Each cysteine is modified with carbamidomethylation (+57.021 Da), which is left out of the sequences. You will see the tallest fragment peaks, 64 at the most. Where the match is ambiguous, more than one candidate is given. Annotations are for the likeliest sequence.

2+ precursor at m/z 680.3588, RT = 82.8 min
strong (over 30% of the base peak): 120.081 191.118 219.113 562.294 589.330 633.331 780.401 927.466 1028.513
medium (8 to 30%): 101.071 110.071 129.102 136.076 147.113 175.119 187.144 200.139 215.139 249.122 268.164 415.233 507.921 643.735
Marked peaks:
imm(Q)	101.071
imm(F)	120.081
y1	175.119
int(LT-CO)	187.144
a2	191.118
int(LT)	215.139
b2	219.113
int(TF)	249.122
b4-H2O	415.233
y5	562.294
y6	633.331
y7	780.401
y8	927.466
y9	1028.513
Candidate: FALTFFASATQR
How sure: 99%
Alternative assignments: none found
Chemical formula: C64H94N16O17; Monoisotopic mass: 1358.6983 Da; Share of listed intensity explained: 80%; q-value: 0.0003; Measured neutral mass: 1358.703 Da

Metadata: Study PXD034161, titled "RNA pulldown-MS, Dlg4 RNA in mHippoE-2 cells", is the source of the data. This sample is of Mus musculus origin. Peptides were produced with trypsin as the protease. The measurements were made on Q Exactive HF.